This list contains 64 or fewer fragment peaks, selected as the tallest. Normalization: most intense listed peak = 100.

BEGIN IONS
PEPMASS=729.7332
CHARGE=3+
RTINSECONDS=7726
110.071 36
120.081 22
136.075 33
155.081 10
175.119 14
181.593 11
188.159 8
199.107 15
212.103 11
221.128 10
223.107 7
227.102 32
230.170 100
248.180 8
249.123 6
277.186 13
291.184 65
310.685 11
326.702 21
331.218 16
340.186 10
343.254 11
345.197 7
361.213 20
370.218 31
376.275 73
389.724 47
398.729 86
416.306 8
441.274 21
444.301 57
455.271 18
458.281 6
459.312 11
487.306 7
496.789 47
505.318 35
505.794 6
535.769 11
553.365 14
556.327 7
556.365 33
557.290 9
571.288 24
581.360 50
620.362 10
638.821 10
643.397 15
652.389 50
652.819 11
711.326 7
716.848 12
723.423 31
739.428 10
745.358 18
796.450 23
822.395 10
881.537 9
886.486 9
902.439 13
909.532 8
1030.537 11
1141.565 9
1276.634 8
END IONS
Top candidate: [TMT6plex]-TLHASGLTFGSYAFEK[TMT6plex]
Confidence in the match: near certain
Runners-up: nothing close
Theoretical neutral mass: 2186.1777 Da
Mass error: +0.0 ppm
Intensity explained: 66%
Bond coverage: 13 of 15
Neutral mass: 2186.178 Da
Fragment assignments: tag ion = 230.170; b6++ = 398.729; y1+ = 376.275; b3++ = 291.184; b2+ = 444.301; b3+ = 581.360; b8-H2O++ = 496.789; b6-H2O++ = 389.724; imm. H = 110.071; y2+ = 505.318; imm. Y = 136.075; y4+ = 723.423; b5++ = 370.218; b6+ = 796.450; imm. F = 120.081; b4++ = 326.702; b5-H2O++ = 361.213; b7++ = 455.271; b1+ = 331.218; a3+ = 553.365; y7+ = 1030.537; internal-TF-CO = 221.128; b5+ = 739.428; y5+ = 886.486; a7+ = 881.537; b7+ = 909.532; a2+ = 416.306; y2-H2O+ = 487.306; internal-TF = 249.123; b8++ = 505.794

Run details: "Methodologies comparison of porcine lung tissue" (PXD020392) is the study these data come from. The sample under study is from Sus scrofa domesticus. Sample conditions: material: lung tissue; tmt mix: control and hydrogen sulfide inhalation lung samples; fraction: fraction 4. The protease here was trypsin. Fragmentation: HCD; instrument: Orbitrap Fusion Lumos.